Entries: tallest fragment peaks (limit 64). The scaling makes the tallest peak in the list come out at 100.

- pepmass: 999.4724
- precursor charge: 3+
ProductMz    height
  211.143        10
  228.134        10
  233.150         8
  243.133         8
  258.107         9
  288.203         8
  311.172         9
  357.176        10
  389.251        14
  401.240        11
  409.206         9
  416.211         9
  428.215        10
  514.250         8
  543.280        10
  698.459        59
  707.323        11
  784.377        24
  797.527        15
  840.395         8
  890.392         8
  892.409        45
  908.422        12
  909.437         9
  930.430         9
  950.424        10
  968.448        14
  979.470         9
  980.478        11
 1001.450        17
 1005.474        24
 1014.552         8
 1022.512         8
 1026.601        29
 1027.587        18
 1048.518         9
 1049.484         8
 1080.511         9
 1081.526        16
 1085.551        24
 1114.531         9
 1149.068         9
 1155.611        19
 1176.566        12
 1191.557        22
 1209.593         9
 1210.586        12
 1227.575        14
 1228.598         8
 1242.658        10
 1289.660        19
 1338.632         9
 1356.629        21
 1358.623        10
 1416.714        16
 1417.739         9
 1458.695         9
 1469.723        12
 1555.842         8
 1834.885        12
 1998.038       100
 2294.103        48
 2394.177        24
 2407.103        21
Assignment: QEFQDELEEEFGVSSSEGGDVPLVTIR
Match probability: 0.90
Runners-up: n/a
Formula: C129H198N32O50; Calculated monoisotopic mass: 2995.3935 Da; Bond coverage: 9 of 26; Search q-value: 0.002; Protein match: Protein disulfide-isomerase (pdia7, Q6NXB9); Protein positions: 294-320; Protein's organism: Danio rerio; Neutral mass: 2995.395 Da; Residues whose order the peaks leave open: Q1-E2, F3-L7, E8-V13, S16-E17, G18-D20, P22-V24, I26-R27
Peak assignments:
b2 258.11
y2 288.20
y3 389.25
y6 698.46
y7 797.53
b7 890.39
y19-H2O++ 980.48
y10 1026.60
y12 1242.66
y14 1416.71

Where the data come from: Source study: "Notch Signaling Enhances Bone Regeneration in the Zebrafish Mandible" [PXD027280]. The sample under study is from Danio rerio. Experimental condition: material: regenerating mandible tissue. Peptides were generated by digestion with trypsin. Acquisition instrument: Q Exactive HF. These are deconvoluted peaks, so an ion of higher charge, the precursor included, can appear at its 1+ m/z.